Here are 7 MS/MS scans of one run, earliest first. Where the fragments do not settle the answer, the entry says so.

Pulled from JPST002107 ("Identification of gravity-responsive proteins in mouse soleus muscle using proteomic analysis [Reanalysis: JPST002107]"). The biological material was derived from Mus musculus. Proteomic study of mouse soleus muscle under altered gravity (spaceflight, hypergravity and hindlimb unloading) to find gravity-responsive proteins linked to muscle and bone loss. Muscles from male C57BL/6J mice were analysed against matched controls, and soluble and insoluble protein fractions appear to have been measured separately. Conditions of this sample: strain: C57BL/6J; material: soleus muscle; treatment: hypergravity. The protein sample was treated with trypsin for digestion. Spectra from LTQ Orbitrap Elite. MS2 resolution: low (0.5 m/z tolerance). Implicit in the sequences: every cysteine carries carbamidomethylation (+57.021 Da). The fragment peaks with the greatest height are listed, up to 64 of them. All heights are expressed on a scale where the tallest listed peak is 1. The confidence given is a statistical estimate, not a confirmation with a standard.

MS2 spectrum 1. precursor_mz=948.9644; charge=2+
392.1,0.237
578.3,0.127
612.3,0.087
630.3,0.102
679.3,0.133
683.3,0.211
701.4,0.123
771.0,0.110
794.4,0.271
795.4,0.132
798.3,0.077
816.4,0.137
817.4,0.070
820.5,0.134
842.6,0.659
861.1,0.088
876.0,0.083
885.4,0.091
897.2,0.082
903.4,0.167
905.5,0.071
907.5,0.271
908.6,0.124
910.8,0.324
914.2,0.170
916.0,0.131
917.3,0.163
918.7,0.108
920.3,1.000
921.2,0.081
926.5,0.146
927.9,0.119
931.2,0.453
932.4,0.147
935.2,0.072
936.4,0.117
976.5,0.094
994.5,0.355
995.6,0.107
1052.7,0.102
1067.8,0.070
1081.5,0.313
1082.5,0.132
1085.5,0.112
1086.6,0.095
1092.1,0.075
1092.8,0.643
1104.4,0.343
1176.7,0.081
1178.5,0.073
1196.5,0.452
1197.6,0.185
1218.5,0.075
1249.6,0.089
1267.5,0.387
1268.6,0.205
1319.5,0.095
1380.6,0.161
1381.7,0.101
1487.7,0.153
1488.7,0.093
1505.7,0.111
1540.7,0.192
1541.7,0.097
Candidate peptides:
- GTVVCLADSSLDTSVSASK: 99%
Marked peaks:
392.1,0.237 y4
578.3,0.127 y6
612.3,0.087 b6-H2O
630.3,0.102 b6
679.3,0.133 y7
683.3,0.211 b7-H2O
701.4,0.123 b7
771.0,0.110 y15++
794.4,0.271 y8
795.4,0.132 y8 iso1
798.3,0.077 b8-H2O
816.4,0.137 b8
817.4,0.070 b8 iso1
820.5,0.134 y16++
842.6,0.659 n/a
861.1,0.088 n/a
876.0,0.083 n/a
885.4,0.091 b9-H2O
897.2,0.082 n/a
903.4,0.167 b9
905.5,0.071 n/a
907.5,0.271 y9
908.6,0.124 y9 iso1
910.8,0.324 n/a
914.2,0.170 n/a
916.0,0.131 n/a
917.3,0.163 n/a
918.7,0.108 n/a
920.3,1.000 y18++
921.2,0.081 n/a
926.5,0.146 n/a
927.9,0.119 n/a
931.2,0.453 n/a
932.4,0.147 n/a
935.2,0.072 n/a
936.4,0.117 n/a
976.5,0.094 y10-H2O
994.5,0.355 y10
995.6,0.107 y10 iso1
1052.7,0.102 n/a
1067.8,0.070 n/a
1081.5,0.313 y11
1082.5,0.132 y11 iso1
1085.5,0.112 b11-H2O
1086.6,0.095 b11-H2O iso1
1092.1,0.075 n/a
1092.8,0.643 n/a
1104.4,0.343 n/a
1176.7,0.081 n/a
1178.5,0.073 y12-H2O
1196.5,0.452 y12
1197.6,0.185 y12 iso1
1218.5,0.075 b12
1249.6,0.089 y13-H2O
1267.5,0.387 y13
1268.6,0.205 y13 iso1
1319.5,0.095 b13
1380.6,0.161 y14
1381.7,0.101 y14 iso1
1487.7,0.153 b15-H2O
1488.7,0.093 b15-H2O iso1
1505.7,0.111 b15
1540.7,0.192 y15
1541.7,0.097 y15 iso1

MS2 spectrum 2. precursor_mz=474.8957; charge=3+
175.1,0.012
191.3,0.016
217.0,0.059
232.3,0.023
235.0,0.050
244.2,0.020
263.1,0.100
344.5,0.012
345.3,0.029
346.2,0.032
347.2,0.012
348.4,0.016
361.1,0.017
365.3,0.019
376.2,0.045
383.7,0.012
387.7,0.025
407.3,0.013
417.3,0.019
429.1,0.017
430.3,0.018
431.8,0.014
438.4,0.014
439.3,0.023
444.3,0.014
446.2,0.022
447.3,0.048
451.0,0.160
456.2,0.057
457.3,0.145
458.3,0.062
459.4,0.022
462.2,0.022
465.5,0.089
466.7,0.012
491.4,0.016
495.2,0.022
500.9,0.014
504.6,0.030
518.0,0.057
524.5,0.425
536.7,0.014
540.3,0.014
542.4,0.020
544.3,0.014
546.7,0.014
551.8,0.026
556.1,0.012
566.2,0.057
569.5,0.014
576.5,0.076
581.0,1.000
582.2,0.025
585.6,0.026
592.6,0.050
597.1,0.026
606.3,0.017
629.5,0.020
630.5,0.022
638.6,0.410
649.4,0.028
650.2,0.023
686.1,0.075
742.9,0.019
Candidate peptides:
- FDIFSRYESMK: 99%
Marked peaks:
175.1,0.012 n/a
191.3,0.016 n/a
217.0,0.059 n/a
232.3,0.023 n/a
235.0,0.050 a2
244.2,0.020 n/a
263.1,0.100 b2
344.5,0.012 n/a
345.3,0.029 n/a
346.2,0.032 n/a
347.2,0.012 n/a
348.4,0.016 n/a
361.1,0.017 n/a
365.3,0.019 n/a
376.2,0.045 b3
383.7,0.012 n/a
387.7,0.025 n/a
407.3,0.013 n/a
417.3,0.019 n/a
429.1,0.017 n/a
430.3,0.018 n/a
431.8,0.014 n/a
438.4,0.014 n/a
439.3,0.023 n/a
444.3,0.014 n/a
446.2,0.022 n/a
447.3,0.048 n/a
451.0,0.160 y7++
456.2,0.057 n/a
457.3,0.145 n/a
458.3,0.062 n/a
459.4,0.022 n/a
462.2,0.022 n/a
465.5,0.089 b7++
466.7,0.012 n/a
491.4,0.016 n/a
495.2,0.022 n/a
500.9,0.014 n/a
504.6,0.030 n/a
518.0,0.057 n/a
524.5,0.425 y8++
536.7,0.014 n/a
540.3,0.014 n/a
542.4,0.020 n/a
544.3,0.014 n/a
546.7,0.014 n/a
551.8,0.026 n/a
556.1,0.012 n/a
566.2,0.057 n/a
569.5,0.014 n/a
576.5,0.076 n/a
581.0,1.000 y9++
582.2,0.025 n/a
585.6,0.026 n/a
592.6,0.050 n/a
597.1,0.026 n/a
606.3,0.017 n/a
629.5,0.020 n/a
630.5,0.022 n/a
638.6,0.410 y10++
649.4,0.028 n/a
650.2,0.023 n/a
686.1,0.075 n/a
742.9,0.019 n/a

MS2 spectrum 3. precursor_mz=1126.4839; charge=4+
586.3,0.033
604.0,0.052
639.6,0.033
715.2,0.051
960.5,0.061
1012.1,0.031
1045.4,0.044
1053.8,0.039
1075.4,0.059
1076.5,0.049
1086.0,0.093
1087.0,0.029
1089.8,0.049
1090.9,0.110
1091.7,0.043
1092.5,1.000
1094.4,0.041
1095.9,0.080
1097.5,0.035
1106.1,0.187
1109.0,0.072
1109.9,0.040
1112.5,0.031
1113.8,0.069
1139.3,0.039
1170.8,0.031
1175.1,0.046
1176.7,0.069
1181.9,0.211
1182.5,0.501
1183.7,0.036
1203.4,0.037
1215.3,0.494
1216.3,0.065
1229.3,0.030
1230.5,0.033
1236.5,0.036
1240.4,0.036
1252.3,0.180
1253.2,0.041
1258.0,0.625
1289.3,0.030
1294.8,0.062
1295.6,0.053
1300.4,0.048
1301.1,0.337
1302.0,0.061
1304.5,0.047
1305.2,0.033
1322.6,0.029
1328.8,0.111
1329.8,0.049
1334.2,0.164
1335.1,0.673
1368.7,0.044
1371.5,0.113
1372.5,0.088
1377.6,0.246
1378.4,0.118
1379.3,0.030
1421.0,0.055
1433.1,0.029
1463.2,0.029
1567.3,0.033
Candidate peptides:
- (ac)-SDEETEQVEEQYEEEEEAQEEEVQEEAPEPEEKPRPK: 90%
Marked peaks:
586.3,0.033 n/a
604.0,0.052 n/a
639.6,0.033 n/a
715.2,0.051 b6-H2O
960.5,0.061 b8
1012.1,0.031 n/a
1045.4,0.044 n/a
1053.8,0.039 n/a
1075.4,0.059 n/a
1076.5,0.049 n/a
1086.0,0.093 n/a
1087.0,0.029 n/a
1089.8,0.049 n/a
1090.9,0.110 n/a
1091.7,0.043 n/a
1092.5,1.000 y9-NH3
1094.4,0.041 n/a
1095.9,0.080 y27+++
1097.5,0.035 n/a
1106.1,0.187 n/a
1109.0,0.072 n/a
1109.9,0.040 n/a
1112.5,0.031 n/a
1113.8,0.069 n/a
1139.3,0.039 n/a
1170.8,0.031 n/a
1175.1,0.046 y20++
1176.7,0.069 n/a
1181.9,0.211 y29+++
1182.5,0.501 n/a
1183.7,0.036 n/a
1203.4,0.037 n/a
1215.3,0.494 y30+++
1216.3,0.065 n/a
1229.3,0.030 n/a
1230.5,0.033 n/a
1236.5,0.036 n/a
1240.4,0.036 n/a
1252.3,0.180 n/a
1253.2,0.041 n/a
1258.0,0.625 y31+++
1289.3,0.030 n/a
1294.8,0.062 n/a
1295.6,0.053 n/a
1300.4,0.048 n/a
1301.1,0.337 y32+++
1302.0,0.061 n/a
1304.5,0.047 n/a
1305.2,0.033 n/a
1322.6,0.029 n/a
1328.8,0.111 n/a
1329.8,0.049 n/a
1334.2,0.164 y33+++
1335.1,0.673 n/a
1368.7,0.044 y23++
1371.5,0.113 b22++ or y34-H2O+++
1372.5,0.088 n/a
1377.6,0.246 y34+++
1378.4,0.118 n/a
1379.3,0.030 n/a
1421.0,0.055 n/a
1433.1,0.029 y24++
1463.2,0.029 n/a
1567.3,0.033 n/a

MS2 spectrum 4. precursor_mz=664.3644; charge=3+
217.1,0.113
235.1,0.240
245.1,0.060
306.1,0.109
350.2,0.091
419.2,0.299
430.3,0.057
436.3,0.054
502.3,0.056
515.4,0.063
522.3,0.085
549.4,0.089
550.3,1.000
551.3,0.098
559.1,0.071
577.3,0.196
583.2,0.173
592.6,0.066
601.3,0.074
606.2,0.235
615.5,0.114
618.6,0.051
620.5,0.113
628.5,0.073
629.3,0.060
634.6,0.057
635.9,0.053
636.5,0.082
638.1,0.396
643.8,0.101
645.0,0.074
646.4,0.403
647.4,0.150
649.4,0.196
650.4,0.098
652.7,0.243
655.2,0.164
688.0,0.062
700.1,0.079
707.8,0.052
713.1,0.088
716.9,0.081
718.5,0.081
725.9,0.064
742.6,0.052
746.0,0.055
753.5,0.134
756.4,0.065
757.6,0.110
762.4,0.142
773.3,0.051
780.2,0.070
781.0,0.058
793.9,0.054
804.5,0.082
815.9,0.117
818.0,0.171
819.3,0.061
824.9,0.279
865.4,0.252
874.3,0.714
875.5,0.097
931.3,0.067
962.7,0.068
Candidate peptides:
- MIVSEKGFHSLIFEVVR: 99%
Marked peaks:
217.1,0.113 a2
235.1,0.240 n/a
245.1,0.060 b2
306.1,0.109 n/a
350.2,0.091 n/a
419.2,0.299 n/a
430.3,0.057 n/a
436.3,0.054 n/a
502.3,0.056 y4
515.4,0.063 n/a
522.3,0.085 n/a
549.4,0.089 n/a
550.3,1.000 y9++ or y14+++
551.3,0.098 n/a
559.1,0.071 n/a
577.3,0.196 n/a
583.2,0.173 y15+++
592.6,0.066 n/a
601.3,0.074 n/a
606.2,0.235 n/a
615.5,0.114 n/a
618.6,0.051 n/a
620.5,0.113 n/a
628.5,0.073 n/a
629.3,0.060 n/a
634.6,0.057 n/a
635.9,0.053 n/a
636.5,0.082 n/a
638.1,0.396 n/a
643.8,0.101 n/a
645.0,0.074 n/a
646.4,0.403 n/a
647.4,0.150 n/a
649.4,0.196 y5
650.4,0.098 y5 iso1
652.7,0.243 y11++
655.2,0.164 n/a
688.0,0.062 n/a
700.1,0.079 n/a
707.8,0.052 n/a
713.1,0.088 n/a
716.9,0.081 n/a
718.5,0.081 n/a
725.9,0.064 n/a
742.6,0.052 n/a
746.0,0.055 n/a
753.5,0.134 n/a
756.4,0.065 n/a
757.6,0.110 n/a
762.4,0.142 y6
773.3,0.051 n/a
780.2,0.070 n/a
781.0,0.058 y13++
793.9,0.054 n/a
804.5,0.082 n/a
815.9,0.117 n/a
818.0,0.171 n/a
819.3,0.061 n/a
824.9,0.279 y14++
865.4,0.252 n/a
874.3,0.714 y15++
875.5,0.097 n/a
931.3,0.067 n/a
962.7,0.068 y8

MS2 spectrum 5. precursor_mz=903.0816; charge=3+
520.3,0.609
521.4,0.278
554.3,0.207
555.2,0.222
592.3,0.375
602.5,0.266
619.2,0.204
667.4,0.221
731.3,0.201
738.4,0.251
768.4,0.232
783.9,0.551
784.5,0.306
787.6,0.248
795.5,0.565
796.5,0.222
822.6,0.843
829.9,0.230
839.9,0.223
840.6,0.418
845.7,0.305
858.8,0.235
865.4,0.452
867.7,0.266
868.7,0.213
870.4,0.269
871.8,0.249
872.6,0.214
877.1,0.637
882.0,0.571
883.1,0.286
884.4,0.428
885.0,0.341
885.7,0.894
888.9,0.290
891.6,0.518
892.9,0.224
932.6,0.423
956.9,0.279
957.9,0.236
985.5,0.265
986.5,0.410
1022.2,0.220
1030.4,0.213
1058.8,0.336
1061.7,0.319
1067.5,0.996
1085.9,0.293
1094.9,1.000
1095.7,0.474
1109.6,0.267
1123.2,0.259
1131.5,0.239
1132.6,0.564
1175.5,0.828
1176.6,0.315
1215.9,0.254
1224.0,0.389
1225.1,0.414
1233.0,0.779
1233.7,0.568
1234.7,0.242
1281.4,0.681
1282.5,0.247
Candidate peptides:
- NEDSEYYKAFQEAAEHFQPYIK: 99%
Marked peaks:
520.3,0.609 y4
521.4,0.278 y4 iso1
554.3,0.207 n/a
555.2,0.222 n/a
592.3,0.375 n/a
602.5,0.266 y10++
619.2,0.204 n/a
667.4,0.221 n/a
731.3,0.201 y12++
738.4,0.251 b6
768.4,0.232 n/a
783.9,0.551 y19+++
784.5,0.306 n/a
787.6,0.248 n/a
795.5,0.565 y6
796.5,0.222 y6 iso1
822.6,0.843 n/a
829.9,0.230 n/a
839.9,0.223 y14++
840.6,0.418 n/a
845.7,0.305 n/a
858.8,0.235 n/a
865.4,0.452 y21+++
867.7,0.266 n/a
868.7,0.213 n/a
870.4,0.269 n/a
871.8,0.249 n/a
872.6,0.214 n/a
877.1,0.637 n/a
882.0,0.571 n/a
883.1,0.286 n/a
884.4,0.428 n/a
885.0,0.341 n/a
885.7,0.894 n/a
888.9,0.290 n/a
891.6,0.518 n/a
892.9,0.224 n/a
932.6,0.423 y7
956.9,0.279 b16++
957.9,0.236 n/a
985.5,0.265 y16++
986.5,0.410 n/a
1022.2,0.220 n/a
1030.4,0.213 b17++
1058.8,0.336 n/a
1061.7,0.319 y8
1067.5,0.996 y17++
1085.9,0.293 n/a
1094.9,1.000 b18++
1095.7,0.474 n/a
1109.6,0.267 n/a
1123.2,0.259 n/a
1131.5,0.239 y18++
1132.6,0.564 y9
1175.5,0.828 y19++
1176.6,0.315 n/a
1215.9,0.254 n/a
1224.0,0.389 n/a
1225.1,0.414 n/a
1233.0,0.779 y20++
1233.7,0.568 n/a
1234.7,0.242 n/a
1281.4,0.681 b21++
1282.5,0.247 n/a

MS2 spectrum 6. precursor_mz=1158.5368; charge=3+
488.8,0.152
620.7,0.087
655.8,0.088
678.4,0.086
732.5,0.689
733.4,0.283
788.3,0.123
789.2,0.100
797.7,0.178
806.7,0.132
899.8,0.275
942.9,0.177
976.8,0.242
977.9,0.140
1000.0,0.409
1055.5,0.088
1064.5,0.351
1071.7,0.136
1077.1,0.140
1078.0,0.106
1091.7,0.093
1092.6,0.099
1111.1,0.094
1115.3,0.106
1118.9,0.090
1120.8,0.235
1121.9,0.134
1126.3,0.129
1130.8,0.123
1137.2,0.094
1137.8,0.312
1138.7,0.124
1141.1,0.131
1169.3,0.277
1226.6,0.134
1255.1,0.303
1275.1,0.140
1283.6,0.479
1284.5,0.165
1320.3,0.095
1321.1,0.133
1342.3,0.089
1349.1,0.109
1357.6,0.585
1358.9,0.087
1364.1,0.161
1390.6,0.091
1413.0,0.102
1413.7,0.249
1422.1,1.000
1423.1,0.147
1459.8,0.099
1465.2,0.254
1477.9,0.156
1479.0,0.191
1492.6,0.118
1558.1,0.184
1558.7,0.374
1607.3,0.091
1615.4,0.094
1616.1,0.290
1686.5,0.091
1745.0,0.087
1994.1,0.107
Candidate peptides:
- NMNCIEM(ox)GGNPLENSGFEPGAFDGLKLNYLR: 60%
- NM(ox)NCIEMGGNPLENSGFEPGAFDGLKLNYLR: 30%
The doubt is over which residue is modified.
Marked peaks (top candidate):
488.8,0.152 y8++
620.7,0.087 n/a
655.8,0.088 n/a
678.4,0.086 y5
732.5,0.689 y13++
733.4,0.283 n/a
788.3,0.123 n/a
789.2,0.100 n/a
797.7,0.178 n/a
806.7,0.132 y6
899.8,0.275 n/a
942.9,0.177 y17++
976.8,0.242 y8
977.9,0.140 y8 iso1
1000.0,0.409 y18++
1055.5,0.088 n/a
1064.5,0.351 n/a
1071.7,0.136 n/a
1077.1,0.140 y29+++
1078.0,0.106 n/a
1091.7,0.093 y9
1092.6,0.099 n/a
1111.1,0.094 n/a
1115.3,0.106 n/a
1118.9,0.090 b21++
1120.8,0.235 y20++ or y30+++
1121.9,0.134 n/a
1126.3,0.129 n/a
1130.8,0.123 n/a
1137.2,0.094 n/a
1137.8,0.312 n/a
1138.7,0.124 n/a
1141.1,0.131 n/a
1169.3,0.277 y21++
1226.6,0.134 y22++
1255.1,0.303 n/a
1275.1,0.140 n/a
1283.6,0.479 y24++
1284.5,0.165 n/a
1320.3,0.095 n/a
1321.1,0.133 n/a
1342.3,0.089 n/a
1349.1,0.109 n/a
1357.6,0.585 n/a
1358.9,0.087 n/a
1364.1,0.161 n/a
1390.6,0.091 n/a
1413.0,0.102 n/a
1413.7,0.249 n/a
1422.1,1.000 n/a
1423.1,0.147 n/a
1459.8,0.099 n/a
1465.2,0.254 n/a
1477.9,0.156 y27++
1479.0,0.191 n/a
1492.6,0.118 n/a
1558.1,0.184 y28++
1558.7,0.374 n/a
1607.3,0.091 n/a
1615.4,0.094 n/a
1616.1,0.290 n/a
1686.5,0.091 n/a
1745.0,0.087 n/a
1994.1,0.107 n/a

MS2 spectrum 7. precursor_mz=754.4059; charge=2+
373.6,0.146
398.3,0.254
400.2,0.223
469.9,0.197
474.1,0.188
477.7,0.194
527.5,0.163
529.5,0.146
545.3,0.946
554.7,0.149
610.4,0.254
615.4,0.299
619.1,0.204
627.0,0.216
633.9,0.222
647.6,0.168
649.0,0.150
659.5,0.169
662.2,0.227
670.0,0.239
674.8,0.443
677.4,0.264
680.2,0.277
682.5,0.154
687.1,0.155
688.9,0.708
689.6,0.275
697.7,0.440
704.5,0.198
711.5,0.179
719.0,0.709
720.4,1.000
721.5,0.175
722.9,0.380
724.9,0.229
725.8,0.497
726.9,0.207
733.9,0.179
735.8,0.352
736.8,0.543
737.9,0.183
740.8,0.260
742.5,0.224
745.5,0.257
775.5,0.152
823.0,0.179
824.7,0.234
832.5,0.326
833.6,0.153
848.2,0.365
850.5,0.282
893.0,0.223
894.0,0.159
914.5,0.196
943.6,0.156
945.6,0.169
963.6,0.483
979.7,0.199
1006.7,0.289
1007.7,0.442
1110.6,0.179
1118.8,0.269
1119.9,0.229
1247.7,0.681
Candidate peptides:
- KVGLFPTDFLEEI: 90%
Marked peaks:
373.6,0.146 n/a
398.3,0.254 b4
400.2,0.223 n/a
469.9,0.197 n/a
474.1,0.188 n/a
477.7,0.194 n/a
527.5,0.163 b5-H2O
529.5,0.146 n/a
545.3,0.946 b5
554.7,0.149 n/a
610.4,0.254 n/a
615.4,0.299 n/a
619.1,0.204 n/a
627.0,0.216 n/a
633.9,0.222 n/a
647.6,0.168 n/a
649.0,0.150 n/a
659.5,0.169 n/a
662.2,0.227 n/a
670.0,0.239 n/a
674.8,0.443 n/a
677.4,0.264 n/a
680.2,0.277 n/a
682.5,0.154 n/a
687.1,0.155 n/a
688.9,0.708 b12++
689.6,0.275 n/a
697.7,0.440 n/a
704.5,0.198 n/a
711.5,0.179 n/a
719.0,0.709 n/a
720.4,1.000 n/a
721.5,0.175 n/a
722.9,0.380 n/a
724.9,0.229 n/a
725.8,0.497 n/a
726.9,0.207 n/a
733.9,0.179 n/a
735.8,0.352 n/a
736.8,0.543 n/a
737.9,0.183 n/a
740.8,0.260 n/a
742.5,0.224 n/a
745.5,0.257 precursor-H2O++
775.5,0.152 n/a
823.0,0.179 n/a
824.7,0.234 n/a
832.5,0.326 n/a
833.6,0.153 n/a
848.2,0.365 n/a
850.5,0.282 n/a
893.0,0.223 n/a
894.0,0.159 n/a
914.5,0.196 n/a
943.6,0.156 n/a
945.6,0.169 n/a
963.6,0.483 y8
979.7,0.199 n/a
1006.7,0.289 n/a
1007.7,0.442 n/a
1110.6,0.179 y9
1118.8,0.269 b10
1119.9,0.229 b10 iso1
1247.7,0.681 b11